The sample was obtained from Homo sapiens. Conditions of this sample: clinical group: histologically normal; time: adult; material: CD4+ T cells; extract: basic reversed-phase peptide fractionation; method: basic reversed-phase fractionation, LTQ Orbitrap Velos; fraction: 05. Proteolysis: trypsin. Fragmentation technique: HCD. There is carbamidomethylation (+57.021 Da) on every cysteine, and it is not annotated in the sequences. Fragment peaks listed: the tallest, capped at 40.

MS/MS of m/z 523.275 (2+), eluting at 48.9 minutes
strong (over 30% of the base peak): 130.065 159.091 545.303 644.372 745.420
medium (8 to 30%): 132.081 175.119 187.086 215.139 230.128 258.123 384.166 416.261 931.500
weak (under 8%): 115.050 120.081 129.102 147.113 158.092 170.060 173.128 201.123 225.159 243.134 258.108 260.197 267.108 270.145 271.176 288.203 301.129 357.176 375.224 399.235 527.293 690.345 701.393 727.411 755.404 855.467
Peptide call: [Carbamyl]-AWTVEQLR (prob. 99%)
Matched intensity: 70%
Backbone bonds with an ion: 7 of 7
From protein: Peptidyl-prolyl cis-trans isomerase FKBP3 (FKBP3, Q00688)
Location: 9-16
Species: Homo sapiens
Observed mass: 1044.535 Da
Order taken from the database: none
Annotated peaks: b1 (115.050), y1-NH3 (158.092), immonium W (159.091), internal TV-CO (173.128), y1 (175.119), internal TV (201.123), internal EQ (258.108), y2-NH3 (271.176), y2 (288.203), b2 (301.129), internal VEQ (357.176), b3-H2O (384.166), y3-NH3 (399.235), y3 (416.261), y4-H2O (527.293), y4 (545.303), y5 (644.372), y6-H2O (727.411), y6 (745.420), y7 (931.500)